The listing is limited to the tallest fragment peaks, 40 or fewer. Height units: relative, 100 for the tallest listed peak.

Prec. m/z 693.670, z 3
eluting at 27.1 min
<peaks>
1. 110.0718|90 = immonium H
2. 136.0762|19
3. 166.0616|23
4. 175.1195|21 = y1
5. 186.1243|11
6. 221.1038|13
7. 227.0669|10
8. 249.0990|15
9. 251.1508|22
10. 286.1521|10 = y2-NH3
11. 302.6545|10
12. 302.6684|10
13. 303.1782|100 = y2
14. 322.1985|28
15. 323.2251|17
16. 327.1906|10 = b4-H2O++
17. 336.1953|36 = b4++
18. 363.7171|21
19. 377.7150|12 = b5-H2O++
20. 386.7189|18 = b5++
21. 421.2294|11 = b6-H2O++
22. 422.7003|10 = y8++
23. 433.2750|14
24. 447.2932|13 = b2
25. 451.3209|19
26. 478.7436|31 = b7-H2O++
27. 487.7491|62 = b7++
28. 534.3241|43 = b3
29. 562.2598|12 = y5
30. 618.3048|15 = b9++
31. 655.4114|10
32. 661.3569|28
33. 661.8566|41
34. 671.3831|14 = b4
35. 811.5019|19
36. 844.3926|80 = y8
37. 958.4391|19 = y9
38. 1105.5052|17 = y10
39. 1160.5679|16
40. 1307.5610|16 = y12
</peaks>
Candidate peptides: {"[TMTpro]-AASHTSDFNPNAGSDQR": "99%"}
Modifications: a TMTpro tag on the N-terminus | Formula: C79[13C]7H132N26[15N]2O32 | Backbone bonds with an ion: 10 of 16 | Source protein: Ataxin-2 (Atxn2, O70305) | Order taken from the database: A1-A2, S6-D7, P10-A12, G13-D15

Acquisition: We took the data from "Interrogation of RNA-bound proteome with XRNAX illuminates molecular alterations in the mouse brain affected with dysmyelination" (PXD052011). The sample analysed here came from Mus musculus. The sample: material: whole brain. The protease here was trypsin. Acquisition: HCD on Q Exactive HF-X.